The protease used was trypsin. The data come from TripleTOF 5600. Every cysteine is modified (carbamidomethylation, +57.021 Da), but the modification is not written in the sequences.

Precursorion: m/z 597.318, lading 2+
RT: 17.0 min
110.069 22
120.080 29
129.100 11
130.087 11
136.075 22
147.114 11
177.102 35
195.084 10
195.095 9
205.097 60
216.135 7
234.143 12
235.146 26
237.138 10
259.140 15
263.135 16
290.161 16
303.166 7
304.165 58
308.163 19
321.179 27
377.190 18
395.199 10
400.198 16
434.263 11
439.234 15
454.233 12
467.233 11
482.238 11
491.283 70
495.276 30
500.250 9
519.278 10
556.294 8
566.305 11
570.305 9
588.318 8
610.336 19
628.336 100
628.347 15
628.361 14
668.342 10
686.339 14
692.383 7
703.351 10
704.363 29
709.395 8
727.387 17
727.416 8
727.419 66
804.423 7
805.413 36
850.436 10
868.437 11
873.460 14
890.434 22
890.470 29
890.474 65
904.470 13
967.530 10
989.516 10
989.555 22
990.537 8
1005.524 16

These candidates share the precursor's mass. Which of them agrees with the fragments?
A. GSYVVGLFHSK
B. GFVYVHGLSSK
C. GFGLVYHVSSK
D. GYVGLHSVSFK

B
b and y ion matches: 2 for A, 16 for B, 7 for C and 2 for D.

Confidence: 99%
Assignments: 110.069 immonium H, 120.080 immonium F, 130.087 y(1)-NH3, 136.075 immonium Y, 147.114 y(1), 177.102 a(2), 205.097 b(2), 216.135 y(2)-H2O, 234.143 y(2), 237.138 y(5)-H2O++, 303.166 y(3)-H2O, 304.165 b(3), 321.179 y(3), 400.198 internal YVH, 434.263 y(4), 439.234 a(4), 467.233 b(4), 491.283 y(5), 495.276 y(9)++, 566.305 b(5), 588.318 prec-H2O++, 610.336 y(6)-H2O, 628.347 y(6), 703.351 b(6), 709.395 y(7)-H2O, 727.416 y(7), 873.460 b(8), 890.474 y(8), 989.555 y(9)